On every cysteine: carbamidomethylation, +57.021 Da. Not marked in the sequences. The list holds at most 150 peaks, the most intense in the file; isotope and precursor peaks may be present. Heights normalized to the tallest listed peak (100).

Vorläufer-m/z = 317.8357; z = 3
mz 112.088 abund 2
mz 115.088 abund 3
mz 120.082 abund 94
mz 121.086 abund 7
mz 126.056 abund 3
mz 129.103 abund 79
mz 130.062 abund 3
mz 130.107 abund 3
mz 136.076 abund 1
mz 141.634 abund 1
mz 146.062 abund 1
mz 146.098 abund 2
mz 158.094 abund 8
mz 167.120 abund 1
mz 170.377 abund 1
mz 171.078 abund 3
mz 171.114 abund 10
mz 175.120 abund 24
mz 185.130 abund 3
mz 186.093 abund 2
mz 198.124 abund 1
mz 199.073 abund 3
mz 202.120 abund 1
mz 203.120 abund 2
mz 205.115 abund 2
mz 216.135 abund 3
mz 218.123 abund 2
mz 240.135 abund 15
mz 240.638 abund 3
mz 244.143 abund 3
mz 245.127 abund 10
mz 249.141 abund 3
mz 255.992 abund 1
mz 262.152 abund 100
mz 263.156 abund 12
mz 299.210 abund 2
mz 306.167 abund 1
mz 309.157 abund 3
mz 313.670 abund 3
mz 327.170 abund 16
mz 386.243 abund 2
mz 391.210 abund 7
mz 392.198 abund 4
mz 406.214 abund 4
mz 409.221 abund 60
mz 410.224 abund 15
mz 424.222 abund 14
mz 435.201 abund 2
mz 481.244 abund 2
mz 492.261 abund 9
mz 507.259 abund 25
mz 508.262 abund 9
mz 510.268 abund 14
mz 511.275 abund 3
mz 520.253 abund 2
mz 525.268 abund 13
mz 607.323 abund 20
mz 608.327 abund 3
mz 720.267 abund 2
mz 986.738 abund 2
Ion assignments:
| m/z | ion |
|---|---|
| 175.120 | y1 +R |
| 262.152 | y2 +S |
| 409.221 | y3 +F |
| 205.115 | y3++ |
| 510.268 | y4 +T |
| 607.323 | y5 +P |
| 158.094 | y1-NH3 |
| 244.143 | y2-H2O |
| 245.127 | y2-NH3 |
| 391.210 | y3-H2O |
| 392.198 | y3-NH3 |
| 492.261 | y4-H2O |
| 199.073 | b2-H2O |
| 327.170 | b3-H2O |
| 424.222 | b4-H2O |
| 525.268 | b5-H2O |
| 198.124 | int(SK-H2O) |
| 216.135 | int(SK) |
| 112.088 | immonium R-NH3 |
| 120.082 | immonium F |
| 121.086 | immonium F isotope |
| 263.156 | y2 isotope |
| 410.224 | y3 isotope |
| 511.275 | y4 isotope |
| 608.327 | y5 isotope |
Top hit: ESKPTFSR (prob. 99%)
Formula: C41H66N12O14 | Theoretical neutral mass: 950.4821 Da | Cleavages seen: 5 of 7 | Measured neutral mass: 950.485 Da

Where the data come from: The biological source of the sample is Homo sapiens. Protein cleavage by trypsin. Ions fragmented via HCD.